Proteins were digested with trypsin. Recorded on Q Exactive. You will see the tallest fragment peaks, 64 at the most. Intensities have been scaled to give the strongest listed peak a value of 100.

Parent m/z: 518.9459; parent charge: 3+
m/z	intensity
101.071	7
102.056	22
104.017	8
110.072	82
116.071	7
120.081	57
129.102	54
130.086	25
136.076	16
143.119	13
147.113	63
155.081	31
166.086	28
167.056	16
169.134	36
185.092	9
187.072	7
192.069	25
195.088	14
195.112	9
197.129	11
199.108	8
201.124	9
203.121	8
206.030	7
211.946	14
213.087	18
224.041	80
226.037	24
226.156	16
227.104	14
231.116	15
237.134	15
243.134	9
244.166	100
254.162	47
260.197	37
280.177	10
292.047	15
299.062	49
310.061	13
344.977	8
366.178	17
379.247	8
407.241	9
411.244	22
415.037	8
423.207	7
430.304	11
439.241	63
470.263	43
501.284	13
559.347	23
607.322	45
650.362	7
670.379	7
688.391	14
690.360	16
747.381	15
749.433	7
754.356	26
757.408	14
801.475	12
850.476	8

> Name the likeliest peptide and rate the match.
1. LDHLGAM[Oxidation]LEEGILK (prob. 99%)

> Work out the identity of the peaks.
immonium E (102.056), immonium H (110.072), y1-H2O (129.102), y1-NH3 (130.086), y1 (147.113), a2 (201.124), y2 (260.197), y5 2+ (280.177), b3 (366.178), y4 (430.304), y5 (559.347), b6 (607.322), y6-H2O (670.379), y6 (688.391), b7-CH4SO (690.360), b7 (754.356), y7 (801.475)